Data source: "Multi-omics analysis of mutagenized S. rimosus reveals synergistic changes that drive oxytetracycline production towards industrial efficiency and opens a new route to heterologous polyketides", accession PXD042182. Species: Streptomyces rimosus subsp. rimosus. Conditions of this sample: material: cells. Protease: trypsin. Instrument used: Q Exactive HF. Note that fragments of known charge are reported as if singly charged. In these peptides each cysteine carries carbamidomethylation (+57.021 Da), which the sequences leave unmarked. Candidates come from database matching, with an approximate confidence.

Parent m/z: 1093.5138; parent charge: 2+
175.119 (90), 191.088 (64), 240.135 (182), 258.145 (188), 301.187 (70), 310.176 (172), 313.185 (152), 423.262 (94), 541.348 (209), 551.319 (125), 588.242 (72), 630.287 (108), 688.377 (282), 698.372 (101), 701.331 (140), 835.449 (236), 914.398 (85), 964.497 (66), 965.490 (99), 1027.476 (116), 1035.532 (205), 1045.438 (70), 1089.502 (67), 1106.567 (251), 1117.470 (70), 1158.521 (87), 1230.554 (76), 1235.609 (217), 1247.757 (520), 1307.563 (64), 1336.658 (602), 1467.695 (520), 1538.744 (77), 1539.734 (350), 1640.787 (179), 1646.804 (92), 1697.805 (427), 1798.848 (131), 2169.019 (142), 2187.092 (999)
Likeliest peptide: LSGMTGTAMTEAAEFHQIYK [0.99]
Modifications: none
Monoisotopic mass: 2185.0184 Da
Precursor error: -2.4 ppm
Matched intensity: 44%
Backbone bonds with an ion: 13 of 19
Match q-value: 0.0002
Source protein: Protein translocase subunit SecA (secA, A0ABY3Z7G9)
Protein positions: 379-398
Protein's organism: Streptomyces rimosus
Peaks accounted for: y11 = 1336.658, y12 = 1467.695, y5 = 688.377, y9 = 1106.567, y6 = 835.449, y10 = 1235.609, y8 = 1035.532, b3 = 258.145, b3-18 = 240.135, y2 = 310.176, b8-18 = 701.331, y4 = 551.319, b7-18 = 630.287, y3 = 423.262, y13 = 1538.744, y7 = 964.497